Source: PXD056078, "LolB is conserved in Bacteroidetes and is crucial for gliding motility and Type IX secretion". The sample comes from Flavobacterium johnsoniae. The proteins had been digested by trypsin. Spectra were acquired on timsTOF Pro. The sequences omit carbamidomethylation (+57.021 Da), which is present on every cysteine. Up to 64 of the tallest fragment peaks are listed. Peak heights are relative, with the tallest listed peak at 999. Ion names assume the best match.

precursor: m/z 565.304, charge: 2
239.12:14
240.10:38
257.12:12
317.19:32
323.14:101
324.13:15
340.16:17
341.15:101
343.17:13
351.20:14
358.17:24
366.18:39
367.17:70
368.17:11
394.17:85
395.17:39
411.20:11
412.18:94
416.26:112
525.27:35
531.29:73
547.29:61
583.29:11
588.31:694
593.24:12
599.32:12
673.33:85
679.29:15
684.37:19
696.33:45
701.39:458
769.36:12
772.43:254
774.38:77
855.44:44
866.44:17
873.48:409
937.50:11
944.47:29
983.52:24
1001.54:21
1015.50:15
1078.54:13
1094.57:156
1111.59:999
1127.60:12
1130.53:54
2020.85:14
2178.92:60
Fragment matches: 317.19 (y3+), 416.26 (y4+), 531.29 (y5+), 588.31 (y6+), 701.39 (y7+), 351.20 (y7++), 772.43 (y8+), 873.48 (y9+), 1001.54 (y10+), 257.12 (b2+), 358.17 (b3+), 599.32 (b6+), 684.37 (y7-NH3+), 983.52 (y10-H2O+), 239.12 (b2-H2O+), 240.10 (b2-NH3+), 340.16 (b3-H2O+), 341.15 (b3-NH3+), 411.20 (b4-H2O+), 412.18 (b4-NH3+), 525.27 (b5-NH3+), 696.33 (b7-H2O+), 866.44 (b9-H2O+)
Match: QQTALGDVAAR 99%
Modifications: none | Elemental formula: C46H80N16O17 | Calculated monoisotopic mass: 1128.5887 Da | Share of listed intensity explained: 55% | Observed mass: 1128.593 Da | Stretches of unproven order: A9-R11